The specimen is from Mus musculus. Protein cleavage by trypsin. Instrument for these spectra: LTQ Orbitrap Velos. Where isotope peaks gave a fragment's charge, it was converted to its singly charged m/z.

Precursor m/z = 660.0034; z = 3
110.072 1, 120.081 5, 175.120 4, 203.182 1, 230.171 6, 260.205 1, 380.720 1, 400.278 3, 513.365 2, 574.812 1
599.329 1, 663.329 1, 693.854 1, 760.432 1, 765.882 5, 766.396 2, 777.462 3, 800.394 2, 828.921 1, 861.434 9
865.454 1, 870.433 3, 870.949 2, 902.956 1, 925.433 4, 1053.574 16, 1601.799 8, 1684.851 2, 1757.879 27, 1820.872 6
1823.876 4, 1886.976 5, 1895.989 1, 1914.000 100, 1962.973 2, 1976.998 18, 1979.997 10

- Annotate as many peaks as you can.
  120.081,imm(F)
175.120,y1
230.171,tag ion
380.720,y4-NH3(2+)
663.329,b5
693.854,y9(2+)
760.432,y4-NH3
765.882,y11(2+)
777.462,y4
861.434,b7-CH4SO
925.433,b7
1053.574,y6
1601.799,y12

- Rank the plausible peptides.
    [+229.1629]-M[+15.9949]AGSAFDFENMK[+229.1629]R (99%)

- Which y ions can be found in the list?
  y1, y4, y6, y9, y11 and y12.

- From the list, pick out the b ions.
  b5 and b7.

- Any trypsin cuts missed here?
  missed=1; after K12.

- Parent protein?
  Rab GDP dissociation inhibitor alpha (Gdi1, P50396), residues 424 to 436.